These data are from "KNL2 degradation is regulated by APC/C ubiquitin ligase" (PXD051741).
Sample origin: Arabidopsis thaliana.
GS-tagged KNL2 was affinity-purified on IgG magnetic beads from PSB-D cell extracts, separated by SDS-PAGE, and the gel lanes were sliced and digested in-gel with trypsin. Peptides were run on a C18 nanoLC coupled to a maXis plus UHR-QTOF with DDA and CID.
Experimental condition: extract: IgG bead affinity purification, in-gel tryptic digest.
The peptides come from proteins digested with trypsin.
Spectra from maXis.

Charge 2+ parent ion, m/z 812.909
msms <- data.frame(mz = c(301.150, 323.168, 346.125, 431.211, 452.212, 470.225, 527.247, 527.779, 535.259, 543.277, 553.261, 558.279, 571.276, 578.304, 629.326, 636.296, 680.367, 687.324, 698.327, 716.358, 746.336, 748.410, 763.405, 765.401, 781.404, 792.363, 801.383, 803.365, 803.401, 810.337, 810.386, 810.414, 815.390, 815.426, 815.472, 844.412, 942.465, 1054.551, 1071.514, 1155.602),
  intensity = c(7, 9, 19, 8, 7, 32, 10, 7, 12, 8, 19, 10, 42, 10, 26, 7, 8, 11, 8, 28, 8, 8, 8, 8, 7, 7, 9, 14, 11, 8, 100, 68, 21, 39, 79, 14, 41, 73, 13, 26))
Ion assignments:
323.168  b4-H2O+
452.212  b5-H2O+
470.225  b5+
527.779  y9++
543.277  a6+
553.261  b6-H2O+
571.276  b6+
578.304  y10++
629.326  y5+
716.358  y6+
763.405  b8-H2O+
781.404  b8+
844.412  y7+
1054.551  y9+
1155.602  y10+
Rank 1: [Delta:H(2)C(2)]-LGSGETPLQSPEQQK 35%
Precursor neutral mass: 1623.803 Da